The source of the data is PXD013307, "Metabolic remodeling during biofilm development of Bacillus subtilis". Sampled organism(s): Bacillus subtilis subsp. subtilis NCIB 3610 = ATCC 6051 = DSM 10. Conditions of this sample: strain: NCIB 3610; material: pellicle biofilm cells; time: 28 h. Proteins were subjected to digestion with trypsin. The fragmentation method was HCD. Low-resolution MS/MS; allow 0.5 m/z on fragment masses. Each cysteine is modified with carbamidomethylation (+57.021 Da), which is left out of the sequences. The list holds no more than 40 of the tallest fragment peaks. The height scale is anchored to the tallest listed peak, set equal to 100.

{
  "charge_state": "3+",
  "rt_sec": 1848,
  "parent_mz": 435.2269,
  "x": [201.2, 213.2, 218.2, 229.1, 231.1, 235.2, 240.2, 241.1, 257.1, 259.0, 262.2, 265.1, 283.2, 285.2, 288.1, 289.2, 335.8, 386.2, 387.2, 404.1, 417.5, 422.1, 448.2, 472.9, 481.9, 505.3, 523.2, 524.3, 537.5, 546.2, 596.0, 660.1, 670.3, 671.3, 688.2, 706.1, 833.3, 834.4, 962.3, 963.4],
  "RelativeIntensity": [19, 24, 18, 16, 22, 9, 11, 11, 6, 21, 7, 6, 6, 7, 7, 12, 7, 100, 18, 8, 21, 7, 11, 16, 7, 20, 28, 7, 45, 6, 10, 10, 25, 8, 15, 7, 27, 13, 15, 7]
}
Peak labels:
  218.2 y2+ +AK
  289.2 y3+ +A
  386.2 y4+ +P
  523.2 y5+ +H
  262.2 y5++
  670.3 y6+ +F
  335.8 y6++
  833.3 y7+ +Y
  417.5 y7++
  962.3 y8+ +E
  481.9 y8++
  546.2 y9++ +E
  596.0 y10++ +V
  213.2 b2+ +LV
  201.2 y2-NH3+
  472.9 y8-H2O++
  537.5 y9-H2O++
  387.2 y4+ 13C
  524.3 y5+ 13C
  671.3 y6+ 13C
  834.4 y7+ 13C
  963.4 y8+ 13C
Shortlist:
#1 LVEEYFHPAAK (high, 99%)
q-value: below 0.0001
Protein match: ATP-dependent protease PrkA (prkA, P39134)
Location: 79-89
Neutral mass: 1302.659 Da